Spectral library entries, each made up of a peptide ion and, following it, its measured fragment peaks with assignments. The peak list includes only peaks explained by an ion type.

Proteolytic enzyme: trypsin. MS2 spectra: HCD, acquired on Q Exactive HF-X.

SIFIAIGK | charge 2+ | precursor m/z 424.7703
120.082 788 immonium F
129.104 117 y1-H2O
130.088 33 y1-NH3
147.115 133 y1
173.131 999 a2
186.126 23 y2-H2O
201.126 257 b2
204.137 144 y2
317.222 116 y3
332.201 193 internal FIA
348.196 28 b3
388.260 201 y4
445.287 22 internal IFIA
501.345 96 y5
648.416 419 y6
Estimated confidence: 0.99

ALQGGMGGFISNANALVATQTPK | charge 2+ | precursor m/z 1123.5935
101.073 238 immonium Q
129.104 96 y1-H2O
147.115 116 y1
157.136 128 a2
185.131 113 b2
242.154 102 internal LQ
244.169 479 y2
313.193 129 b3
345.218 254 y3
427.235 110 b5
473.276 95 y4
558.276 119 b6
574.328 417 y5
645.366 726 y6
672.324 103 b8
744.436 345 y7
791.394 100 a9
801.380 87 b9-H2O
819.393 229 b9
857.527 199 y8
1022.527 125 y21-H2O^2+
1031.532 97 y21^2+
1042.605 285 y10
1113.647 260 y11
1227.685 282 y12
1314.717 999 y13
1427.801 413 y14
1574.873 137 y15
1631.887 146 y16
1688.917 307 y17
Estimated confidence: 0.99

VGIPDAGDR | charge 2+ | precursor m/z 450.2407
129.104 999 a2
157.099 538 b2
175.121 157 y1
270.185 67 b3
315.650 146 y6^2+
397.214 108 internal IPDA
418.209 113 y4
533.241 52 y5
630.292 224 y6
Estimated confidence: 0.95